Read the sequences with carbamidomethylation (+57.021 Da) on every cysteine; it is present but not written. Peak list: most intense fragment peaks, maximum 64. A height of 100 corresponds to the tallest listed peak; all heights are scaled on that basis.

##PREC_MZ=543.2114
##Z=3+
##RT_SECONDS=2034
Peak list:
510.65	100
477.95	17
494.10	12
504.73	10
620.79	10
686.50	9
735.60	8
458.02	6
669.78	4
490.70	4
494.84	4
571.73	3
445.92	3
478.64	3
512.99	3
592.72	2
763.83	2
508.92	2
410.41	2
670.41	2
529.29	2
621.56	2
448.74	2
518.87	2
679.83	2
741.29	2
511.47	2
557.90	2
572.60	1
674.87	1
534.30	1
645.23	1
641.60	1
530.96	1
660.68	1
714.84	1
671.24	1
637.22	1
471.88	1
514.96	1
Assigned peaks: y8 2+ (410.41); y9 2+ (445.92); y10 2+ (529.29); y13 2+ (669.78); y15 2+ (763.83); y11-H3PO4 2+ (508.92); y13-H3PO4 2+ (620.79); y14-H3PO4 2+ (686.50); b10-H3PO4 2+ (448.74); prec-H3PO4 3+ (510.65)
Best candidate: TGMGS(+79.97)GS(+79.97)AGKEGGPFK [99%]
PTMs: phosphorylation on S5 and phosphorylation on S7 | Elemental formula: C61H100N18O28P2S | Theoretical neutral mass: 1626.6150 Da | Mass error: -1.6 ppm | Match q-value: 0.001 | From protein: C2 domain-containing protein 5 (C2cd5, Q7TPS5) | Residues: 317-332 | Protein's organism: Mus musculus | Stretches of unproven order: G2-M3, G4-G6, G9-K16

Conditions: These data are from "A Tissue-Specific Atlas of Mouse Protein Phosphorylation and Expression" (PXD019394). The analysed material came from Mus musculus. Sample conditions: run type: fraction series; material: testis; extract: phosphopeptides, SCX-IMAC enrichment; fraction: 5. Enzymatic digestion was performed using trypsin. Acquired on LTQ Orbitrap with CID. Fragments were measured at unit resolution, so match them within 0.5 m/z.